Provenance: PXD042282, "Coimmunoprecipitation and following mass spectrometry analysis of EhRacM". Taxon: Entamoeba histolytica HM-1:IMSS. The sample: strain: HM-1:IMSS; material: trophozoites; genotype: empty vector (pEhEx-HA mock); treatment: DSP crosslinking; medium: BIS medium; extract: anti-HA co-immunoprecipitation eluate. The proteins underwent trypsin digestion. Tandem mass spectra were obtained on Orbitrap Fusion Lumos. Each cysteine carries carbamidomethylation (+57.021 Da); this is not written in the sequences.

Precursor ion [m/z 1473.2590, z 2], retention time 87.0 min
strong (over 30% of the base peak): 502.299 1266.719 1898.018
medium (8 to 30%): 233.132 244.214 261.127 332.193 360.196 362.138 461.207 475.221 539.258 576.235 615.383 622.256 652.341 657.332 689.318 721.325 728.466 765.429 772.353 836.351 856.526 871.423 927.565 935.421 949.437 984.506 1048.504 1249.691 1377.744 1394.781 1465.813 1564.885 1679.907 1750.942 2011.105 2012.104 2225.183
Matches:
- M(+15.99)LVDM(+15.99)VDVIFADVAQPNQAQIIGLNAK 99%
Cleavages seen: 20 of 26; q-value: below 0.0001; Species: Entamoeba histolytica
Peak assignments: 332.193 (y3), 502.299 (y5), 615.383 (y6), 728.466 (y7), 856.526 (y8), 927.565 (y9), 1266.719 (y12), 1394.781 (y13), 1465.813 (y14), 1564.885 (y15), 1679.907 (y16), 1750.942 (y17), 1898.018 (y18), 2011.105 (y19), 2225.183 (y21), 261.127 (b2), 360.196 (b3), 475.221 (b4), 622.256 (b5), 721.325 (b6), 836.351 (b7), 935.421 (b8), 1048.504 (b9), 1249.691 (y12-17), 1377.744 (y13-17), 657.332 (b6-64), 772.353 (b7-64), 871.423 (b8-64), 984.506 (b9-64), 233.132 (a2), 362.138 (int. VDM(+15.99)), 461.207 (int. VDM(+15.99)V), 539.258 (int. PNQAQ), 652.341 (int. PNQAQI), 2012.104 (y19 M+1)